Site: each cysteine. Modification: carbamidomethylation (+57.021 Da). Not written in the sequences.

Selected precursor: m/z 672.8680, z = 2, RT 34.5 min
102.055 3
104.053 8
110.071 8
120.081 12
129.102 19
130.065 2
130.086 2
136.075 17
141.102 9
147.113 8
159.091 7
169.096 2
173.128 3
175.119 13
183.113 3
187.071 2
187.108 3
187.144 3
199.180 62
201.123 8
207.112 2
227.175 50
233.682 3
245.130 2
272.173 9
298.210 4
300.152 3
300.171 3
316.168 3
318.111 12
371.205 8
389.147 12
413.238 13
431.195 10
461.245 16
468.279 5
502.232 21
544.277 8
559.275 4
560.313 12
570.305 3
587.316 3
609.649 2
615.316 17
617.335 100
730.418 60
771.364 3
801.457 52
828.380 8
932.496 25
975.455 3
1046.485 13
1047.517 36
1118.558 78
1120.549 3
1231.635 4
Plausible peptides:
#1 ILADMAIGVNTAR (99%)
Modified residues: none
Molecular formula: C57H101N17O18S
Share of listed intensity explained: 75%
Cleavages seen: 10 of 12
Order taken from the database: N10-A12
What each peak is: 104.053: Imm-M; 175.119: y_1; 187.071: internal AD; 199.180: a_2; 227.175: b_2; 298.210: b_3; 300.152: internal LAD; 316.168: internal MAI; 318.111: internal ADM; 389.147: internal ADMA; 413.238: b_4; 431.195: internal LADM; 461.245: y_4; 544.277: b_5; 560.313: y_5; 587.316: a_6; 615.316: b_6; 617.335: y_6; 730.418: y_7; 801.457: y_8; 932.496: y_9; 1047.517: y_10; 1118.558: y_11; 1231.635: y_12

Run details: Comparative proteomics of salivary glands from two phytophagous stink bugs, the invasive brown marmorated stink bug and the native southern green stink bug, to characterise salivary proteins potentially involved in plant-insect interactions. Salivary glands were dissected from mature females of each species and analysed by LC-MS/MS. Recorded for this sample: material: salivary glands (mature females); extract: soluble protein, trypsin digest. The digesting enzyme was trypsin. These spectra were measured on Q Exactive Plus.